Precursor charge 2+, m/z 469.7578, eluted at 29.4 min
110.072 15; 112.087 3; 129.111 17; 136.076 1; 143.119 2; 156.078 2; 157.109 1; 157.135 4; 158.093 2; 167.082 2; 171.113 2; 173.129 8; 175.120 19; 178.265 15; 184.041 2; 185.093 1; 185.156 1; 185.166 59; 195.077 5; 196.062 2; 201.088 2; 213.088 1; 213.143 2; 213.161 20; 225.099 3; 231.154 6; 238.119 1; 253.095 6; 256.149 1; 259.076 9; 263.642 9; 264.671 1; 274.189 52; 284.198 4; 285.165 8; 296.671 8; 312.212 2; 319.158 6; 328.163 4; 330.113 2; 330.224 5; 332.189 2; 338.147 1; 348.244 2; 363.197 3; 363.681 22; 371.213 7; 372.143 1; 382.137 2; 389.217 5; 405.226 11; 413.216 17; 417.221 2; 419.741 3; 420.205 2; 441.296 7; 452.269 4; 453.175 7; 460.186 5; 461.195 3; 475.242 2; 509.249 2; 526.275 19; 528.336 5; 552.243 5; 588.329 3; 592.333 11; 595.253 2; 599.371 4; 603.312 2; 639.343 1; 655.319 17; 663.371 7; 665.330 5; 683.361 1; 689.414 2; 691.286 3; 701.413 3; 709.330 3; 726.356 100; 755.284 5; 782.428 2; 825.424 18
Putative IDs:
1. IVAEHDVR | almost certain, 99%
PTMs: none; Formula: C40H67N13O13; Error: +3.1 ppm; Share of listed intensity explained: 66%; Bond coverage: 7 of 7; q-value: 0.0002; Protein's organism: Rhizobium etli; Precursor neutral mass: 937.501 Da; Residues whose order the peaks leave open: none
Ions assigned:
110.072	imm H
112.087	imm R-NH3
143.119	VA-CO internal
157.109	y1-H2O
158.093	y1-NH3
171.113	VA internal
175.120	y1
185.166	a2
201.088	AE internal
213.161	b2
225.099	HD-CO internal
253.095	HD internal
263.642	y4++
274.189	y2
284.198	b3
319.158	y5-H2O++
328.163	y5++
338.147	AEH internal
363.681	y6++
382.137	EHD internal
389.217	y3
413.216	y7++
453.175	AEHD internal
509.249	y4-NH3
526.275	y4
655.319	y5
665.330	b6
709.330	y6-NH3
726.356	y6
825.424	y7

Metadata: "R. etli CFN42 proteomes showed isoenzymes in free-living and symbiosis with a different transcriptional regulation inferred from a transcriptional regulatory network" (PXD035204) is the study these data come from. The biological material was derived from Rhizobium etli CFN 42. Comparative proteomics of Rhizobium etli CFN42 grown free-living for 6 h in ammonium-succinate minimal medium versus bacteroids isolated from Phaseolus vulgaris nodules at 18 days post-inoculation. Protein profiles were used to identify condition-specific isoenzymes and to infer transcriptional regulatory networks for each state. Sample conditions: strain: CFN42; material: bacteroids from root nodules; setting: symbiosis with Phaseolus vulgaris; time: 18 days post-inoculation. Proteins were subjected to digestion with trypsin. The instrument in this experiment was LTQ; ions were fragmented by HCD.